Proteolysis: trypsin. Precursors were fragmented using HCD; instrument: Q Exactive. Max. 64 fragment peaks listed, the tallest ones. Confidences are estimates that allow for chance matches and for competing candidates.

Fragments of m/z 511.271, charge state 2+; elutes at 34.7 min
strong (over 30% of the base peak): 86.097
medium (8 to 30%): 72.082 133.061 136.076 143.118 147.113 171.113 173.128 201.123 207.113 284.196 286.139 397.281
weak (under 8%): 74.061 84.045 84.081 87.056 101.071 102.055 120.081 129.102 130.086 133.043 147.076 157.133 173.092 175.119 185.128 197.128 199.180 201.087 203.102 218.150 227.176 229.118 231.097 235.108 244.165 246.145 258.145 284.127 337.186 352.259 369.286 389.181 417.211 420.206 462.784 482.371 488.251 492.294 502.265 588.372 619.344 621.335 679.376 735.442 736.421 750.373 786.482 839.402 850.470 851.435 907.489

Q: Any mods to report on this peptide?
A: None.

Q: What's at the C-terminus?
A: R (arginine).

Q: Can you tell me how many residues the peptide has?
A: Peptide length = 9 residues.

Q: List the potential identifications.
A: GLTEEGLFR - 99%

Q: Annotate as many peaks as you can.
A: 74.06 = immonium T, 84.05 = immonium E-H2O, 86.10 = immonium L/I, 102.06 = immonium E, 120.08 = immonium F, 143.12 = a(2), 171.11 = b(2), 175.12 = y(1), 244.17 = a(3), 417.21 = y(7)-H2O 2+, 492.29 = y(4), 502.27 = precursor-H2O 2+, 621.34 = y(5), 750.37 = y(6), 851.44 = y(7)

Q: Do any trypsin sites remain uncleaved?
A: Missed cleavages: none.